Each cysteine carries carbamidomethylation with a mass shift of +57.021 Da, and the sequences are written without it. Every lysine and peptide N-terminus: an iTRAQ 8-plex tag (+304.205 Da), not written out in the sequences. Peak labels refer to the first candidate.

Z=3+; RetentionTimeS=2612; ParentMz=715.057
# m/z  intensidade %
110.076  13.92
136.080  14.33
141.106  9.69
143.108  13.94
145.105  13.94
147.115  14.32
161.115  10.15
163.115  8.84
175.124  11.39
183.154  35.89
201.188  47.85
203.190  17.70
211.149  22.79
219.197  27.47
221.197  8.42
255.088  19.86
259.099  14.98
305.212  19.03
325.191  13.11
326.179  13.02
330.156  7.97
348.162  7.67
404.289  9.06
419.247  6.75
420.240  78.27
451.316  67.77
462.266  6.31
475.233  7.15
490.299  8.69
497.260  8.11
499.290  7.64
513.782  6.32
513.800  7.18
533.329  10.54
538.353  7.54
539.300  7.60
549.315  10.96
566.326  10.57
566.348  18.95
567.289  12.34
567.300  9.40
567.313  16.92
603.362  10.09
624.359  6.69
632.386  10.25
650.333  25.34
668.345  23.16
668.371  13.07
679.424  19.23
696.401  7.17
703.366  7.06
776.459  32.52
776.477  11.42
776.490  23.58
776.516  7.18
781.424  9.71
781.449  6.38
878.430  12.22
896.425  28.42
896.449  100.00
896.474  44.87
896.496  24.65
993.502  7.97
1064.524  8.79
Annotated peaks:
y1	451.316
y2	566.348
y3	679.424
y4	776.477
y8++	624.359
b1	420.240
b2	567.313
b3	668.345
b4	781.449
b5	896.474
b6	993.502
y2-NH3	549.315
b3-H2O	650.333
tag ion	305.212
Peptide candidates:
* DFTLDPINFPLDK (0.99)
Modified residues: only the fixed ones; Monoisotopic mass: 2142.1822 Da; Intensity explained: 32%; Bonds covered: 10 of 12; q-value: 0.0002; Precursor neutral mass: 2142.149 Da

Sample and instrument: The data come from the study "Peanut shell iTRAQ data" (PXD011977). Origin (species): Arachis hypogaea. Conditions of this sample: run type: fraction series; material: shell; extract: high-pH reversed-phase peptide fraction; itraq channels: mixed treatment conditions. Digestion protease: trypsin. The instrument was TripleTOF 5600.